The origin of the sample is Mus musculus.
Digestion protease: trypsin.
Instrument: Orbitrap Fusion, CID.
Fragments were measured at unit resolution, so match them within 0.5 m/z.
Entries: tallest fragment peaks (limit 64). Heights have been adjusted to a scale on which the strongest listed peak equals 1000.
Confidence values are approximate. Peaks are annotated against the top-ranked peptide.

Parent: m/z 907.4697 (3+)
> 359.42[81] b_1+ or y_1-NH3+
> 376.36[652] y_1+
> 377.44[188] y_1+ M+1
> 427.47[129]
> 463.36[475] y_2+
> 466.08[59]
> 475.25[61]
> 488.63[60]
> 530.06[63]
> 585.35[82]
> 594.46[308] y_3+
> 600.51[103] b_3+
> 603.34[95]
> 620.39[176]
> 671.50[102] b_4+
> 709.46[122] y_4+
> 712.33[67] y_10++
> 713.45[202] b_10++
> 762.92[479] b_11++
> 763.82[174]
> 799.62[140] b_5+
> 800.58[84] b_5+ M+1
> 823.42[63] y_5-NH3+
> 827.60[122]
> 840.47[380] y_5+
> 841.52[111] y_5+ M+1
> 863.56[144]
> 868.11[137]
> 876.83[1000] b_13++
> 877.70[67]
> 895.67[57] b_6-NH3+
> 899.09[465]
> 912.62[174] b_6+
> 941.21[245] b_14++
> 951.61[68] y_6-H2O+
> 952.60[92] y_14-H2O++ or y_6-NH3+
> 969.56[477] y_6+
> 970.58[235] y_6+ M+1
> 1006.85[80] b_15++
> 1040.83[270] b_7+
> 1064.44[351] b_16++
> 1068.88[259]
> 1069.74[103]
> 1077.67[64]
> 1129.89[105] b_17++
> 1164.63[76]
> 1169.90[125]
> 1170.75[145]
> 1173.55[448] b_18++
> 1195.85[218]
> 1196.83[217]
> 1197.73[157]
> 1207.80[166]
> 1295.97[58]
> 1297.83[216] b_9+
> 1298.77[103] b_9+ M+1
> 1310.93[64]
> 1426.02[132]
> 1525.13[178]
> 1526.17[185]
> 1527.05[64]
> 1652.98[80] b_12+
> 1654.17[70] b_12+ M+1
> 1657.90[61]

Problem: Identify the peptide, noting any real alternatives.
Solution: (tmt)-ELQAQLQEQQVQVEMDMSK(tmt)
ID confidence: firm